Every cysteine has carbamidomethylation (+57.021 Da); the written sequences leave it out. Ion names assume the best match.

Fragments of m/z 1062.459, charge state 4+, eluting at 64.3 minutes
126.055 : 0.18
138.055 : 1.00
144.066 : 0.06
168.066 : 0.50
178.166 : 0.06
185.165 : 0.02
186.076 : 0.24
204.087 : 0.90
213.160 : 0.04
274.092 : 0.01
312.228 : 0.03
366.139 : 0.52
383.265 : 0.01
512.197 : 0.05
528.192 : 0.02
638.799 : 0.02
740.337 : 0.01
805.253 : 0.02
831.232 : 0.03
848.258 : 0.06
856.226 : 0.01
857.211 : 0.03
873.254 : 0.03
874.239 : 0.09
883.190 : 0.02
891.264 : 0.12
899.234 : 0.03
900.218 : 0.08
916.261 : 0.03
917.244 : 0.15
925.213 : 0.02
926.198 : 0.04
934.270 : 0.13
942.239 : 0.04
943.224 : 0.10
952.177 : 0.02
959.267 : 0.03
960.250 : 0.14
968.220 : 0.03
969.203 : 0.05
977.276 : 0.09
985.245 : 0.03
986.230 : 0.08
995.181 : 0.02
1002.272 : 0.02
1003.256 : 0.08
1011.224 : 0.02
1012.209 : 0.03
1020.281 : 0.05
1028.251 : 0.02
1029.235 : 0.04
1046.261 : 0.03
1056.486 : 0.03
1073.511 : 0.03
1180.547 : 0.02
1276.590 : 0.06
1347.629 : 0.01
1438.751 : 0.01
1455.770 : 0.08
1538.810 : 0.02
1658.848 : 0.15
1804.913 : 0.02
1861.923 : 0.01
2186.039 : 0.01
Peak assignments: 138.055: oxonium HexNAc fragment; 204.087: oxonium HexNAc; 366.139: oxonium HexHexNAc; 168.066: oxonium HexNAc-2H2O; 186.076: oxonium HexNAc-H2O; 1658.848: Y1; 1455.770: Y0; 144.066: oxonium HexNAc fragment; 512.197: oxonium HexHexNAcFuc; 213.160: b2; 1073.511: y10; 1056.486: y10-NH3; 312.228: b3; 1804.913: Y1+Fuc; 528.192: oxonium Hex2HexNAc; 185.165: a2; 1861.923: Y2; 2186.039: Y4; 383.265: b4
Peptide: VLVAPPSEEANTTK carrying about 2791 Da of N-glycan of unsettled composition [90%]
Observed mass: 4245.807 Da

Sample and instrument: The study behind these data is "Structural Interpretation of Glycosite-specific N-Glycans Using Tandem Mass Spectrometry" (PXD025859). Sample details: organism: Mus musculus; material: brain; treatment: untreated; extract: C18 desalting, MAX then HILIC glycopeptide enrichment. The proteins underwent trypsin digestion. How were the spectra acquired? On Orbitrap Fusion Lumos, using HCD.